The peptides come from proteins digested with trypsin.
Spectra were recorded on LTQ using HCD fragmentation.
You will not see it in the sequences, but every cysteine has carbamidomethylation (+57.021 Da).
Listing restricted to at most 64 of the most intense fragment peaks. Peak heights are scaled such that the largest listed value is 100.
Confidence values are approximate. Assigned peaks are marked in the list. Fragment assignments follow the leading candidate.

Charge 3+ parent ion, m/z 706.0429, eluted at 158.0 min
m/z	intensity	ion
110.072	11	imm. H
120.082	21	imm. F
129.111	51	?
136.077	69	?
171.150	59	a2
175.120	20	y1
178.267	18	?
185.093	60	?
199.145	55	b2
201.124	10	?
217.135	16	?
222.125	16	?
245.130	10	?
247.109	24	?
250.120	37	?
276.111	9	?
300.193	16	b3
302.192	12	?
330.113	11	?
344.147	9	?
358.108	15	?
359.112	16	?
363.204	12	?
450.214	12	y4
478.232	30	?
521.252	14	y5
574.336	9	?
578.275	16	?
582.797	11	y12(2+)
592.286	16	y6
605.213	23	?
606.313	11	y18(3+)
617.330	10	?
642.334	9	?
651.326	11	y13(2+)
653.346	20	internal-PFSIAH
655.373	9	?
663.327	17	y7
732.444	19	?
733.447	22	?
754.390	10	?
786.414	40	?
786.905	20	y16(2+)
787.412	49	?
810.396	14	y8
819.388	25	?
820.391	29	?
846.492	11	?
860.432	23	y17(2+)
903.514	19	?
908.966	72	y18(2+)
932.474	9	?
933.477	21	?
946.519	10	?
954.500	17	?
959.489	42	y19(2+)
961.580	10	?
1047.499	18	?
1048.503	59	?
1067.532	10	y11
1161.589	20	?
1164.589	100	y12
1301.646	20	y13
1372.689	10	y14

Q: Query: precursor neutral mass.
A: 2115.107 Da, the result of (m/z minus 1.00728) times 3.

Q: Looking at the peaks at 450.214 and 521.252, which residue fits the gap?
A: For a gap of 71.038, the match is alanine (A), with residue mass 71.037.

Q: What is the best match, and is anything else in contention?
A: VVTPFSIAHPSGLFAAAMGSR
Confidence: 99%